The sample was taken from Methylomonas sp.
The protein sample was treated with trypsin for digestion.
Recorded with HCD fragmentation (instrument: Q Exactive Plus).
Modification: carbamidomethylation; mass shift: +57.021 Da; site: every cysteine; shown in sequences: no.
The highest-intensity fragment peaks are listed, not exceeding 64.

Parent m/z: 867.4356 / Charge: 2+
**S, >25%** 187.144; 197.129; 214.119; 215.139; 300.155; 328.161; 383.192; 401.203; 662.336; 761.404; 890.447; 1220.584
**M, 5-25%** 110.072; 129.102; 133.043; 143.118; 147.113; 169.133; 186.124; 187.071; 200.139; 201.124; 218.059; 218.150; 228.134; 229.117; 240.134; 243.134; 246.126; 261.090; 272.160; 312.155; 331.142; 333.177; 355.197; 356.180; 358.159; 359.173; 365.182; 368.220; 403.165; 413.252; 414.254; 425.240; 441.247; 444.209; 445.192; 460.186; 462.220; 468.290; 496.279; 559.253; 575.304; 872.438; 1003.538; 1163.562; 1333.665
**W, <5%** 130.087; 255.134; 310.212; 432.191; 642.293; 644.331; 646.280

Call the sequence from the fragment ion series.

Precursor at m/z 867.4356 and 2+, hence neutral mass 1732.857 Da.

Here is the y series, read from the C-terminus and starting from water plus a proton (19.018):
y1 147.113: +128.095 = K
y2 218.150: +71.037 = A
y3 333.177: +115.027 = D
y4 462.220: +129.043 = E
y5 575.304: +113.084 = L/I
y6 662.336: +87.032 = S
y7 761.404: +99.068 = V
y8 890.447: +129.043 = E
y9 1003.538: +113.091 = L/I
y10 1163.562: +160.024 = C(+57.02)
y11 1220.584: +57.022 = G
y12 1333.665: +113.081 = L/I
From the final y ion to the whole peptide (MH+): 400.20 = a gap (residues unknown)

b series | from N-terminus | start H+ (1.007):
b 187.071: +186.064 = a gap that may be W, or A + D, or E + G (this step gives no order)
b 300.155: +113.084 = L/I
b 401.203: +101.048 = T

Together the steps give (186.064 Da)LTLGCLEVSLEDAK, with each open stretch written as its mass. Read L as L or I.

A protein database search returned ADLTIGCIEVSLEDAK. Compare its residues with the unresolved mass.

AD accounts for the 186.064 gap (calc. 186.064).
The peptide's calculated mass is 1732.855 Da.

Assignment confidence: 99%
Peak assignments: {"147.113": "y1", "218.150": "y2", "333.177": "y3", "462.220": "y4", "575.304": "y5", "662.336": "y6", "761.404": "y7", "890.447": "y8", "1003.538": "y9", "1163.562": "y10", "1220.584": "y11", "1333.665": "y12", "187.071": "b2", "300.155": "b3", "401.203": "b4", "129.102": "y1-H2O", "130.087": "y1-NH3", "200.139": "y2-H2O", "201.124": "y2-NH3", "444.209": "y4-H2O", "445.192": "y4-NH3", "644.331": "y6-H2O", "872.438": "y8-H2O", "383.192": "b4-H2O", "496.279": "b5-H2O", "272.160": "a3", "187.144": "int. LT-CO", "197.129": "int. LT-H2O", "215.139": "int. LT", "218.059": "int. GC", "229.117": "int. DL", "243.134": "int. IE", "331.142": "int. IGC", "358.159": "int. LED", "403.165": "int. CIE", "432.191": "int. TIGC", "460.186": "int. GCIE", "133.043": "imm(C(cam))"}